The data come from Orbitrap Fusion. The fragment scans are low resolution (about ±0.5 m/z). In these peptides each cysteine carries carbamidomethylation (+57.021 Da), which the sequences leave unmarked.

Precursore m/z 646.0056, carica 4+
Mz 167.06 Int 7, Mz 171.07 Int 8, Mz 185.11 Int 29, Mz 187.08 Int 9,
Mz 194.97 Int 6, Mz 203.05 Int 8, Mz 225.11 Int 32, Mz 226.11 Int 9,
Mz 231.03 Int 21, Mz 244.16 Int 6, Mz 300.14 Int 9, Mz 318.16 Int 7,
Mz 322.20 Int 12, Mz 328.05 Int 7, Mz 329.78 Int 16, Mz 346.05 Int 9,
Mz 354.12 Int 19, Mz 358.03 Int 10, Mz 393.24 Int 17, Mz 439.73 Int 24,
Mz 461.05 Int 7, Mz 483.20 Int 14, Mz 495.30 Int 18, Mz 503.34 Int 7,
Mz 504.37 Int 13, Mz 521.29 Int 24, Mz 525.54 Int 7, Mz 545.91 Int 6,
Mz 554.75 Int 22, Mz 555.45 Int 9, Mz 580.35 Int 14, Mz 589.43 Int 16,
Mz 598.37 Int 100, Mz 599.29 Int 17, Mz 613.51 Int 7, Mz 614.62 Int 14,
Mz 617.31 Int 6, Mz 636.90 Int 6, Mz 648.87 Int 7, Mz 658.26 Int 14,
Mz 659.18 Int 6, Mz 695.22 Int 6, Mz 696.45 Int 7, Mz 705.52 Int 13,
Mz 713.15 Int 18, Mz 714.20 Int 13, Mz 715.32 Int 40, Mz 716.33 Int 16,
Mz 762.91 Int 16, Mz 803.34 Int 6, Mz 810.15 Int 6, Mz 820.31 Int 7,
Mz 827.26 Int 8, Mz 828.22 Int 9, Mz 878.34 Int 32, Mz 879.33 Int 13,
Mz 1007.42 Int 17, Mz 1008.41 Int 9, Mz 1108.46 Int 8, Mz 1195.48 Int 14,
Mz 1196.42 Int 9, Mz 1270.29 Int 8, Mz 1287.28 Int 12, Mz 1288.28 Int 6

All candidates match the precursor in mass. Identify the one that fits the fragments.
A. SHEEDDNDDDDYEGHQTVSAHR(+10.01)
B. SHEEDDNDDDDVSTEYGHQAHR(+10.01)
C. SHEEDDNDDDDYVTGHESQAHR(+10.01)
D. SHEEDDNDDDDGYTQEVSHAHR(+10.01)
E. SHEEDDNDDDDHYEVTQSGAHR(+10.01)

Answer: B (SHEEDDNDDDDVSTEYGHQAHR(+10.01)). How many b and y ions match? 14 for A, 25 for B, 17 for C, 16 for D and 15 for E.

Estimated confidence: secure
Ions assigned: y10++ or b5+ 598.37 | y6+ 715.32 | b2+ 225.11 | y7+ 878.34 | y1+ 185.11 | y4+ 521.29 | y7++ 439.73 | y9++ 554.75 | b3+ 354.12 | b6+ 713.15 | y3+ 393.24 | y8+ 1007.42 | y13++ 762.91 | y5++ 329.78 | y6+ isotope 716.33 | y5+ 658.26 | b4+ 483.20 | y10+ 1195.48 | y7+ isotope 879.33 | y8++ 504.37 | y12++ 705.52 | y2+ 322.20 | b11+ 1287.28 | y10+ isotope 1196.42 | y8+ isotope 1008.41 | b11-NH3+ 1270.29 | y9+ 1108.46 | b7+ 827.26 | y12-H2O++ 696.45 | y14++ 820.31 | y1-H2O+ 167.06 | b6-H2O+ 695.22 | y5+ isotope 659.18 | b7-NH3+ 810.15 | b11+ isotope 1288.28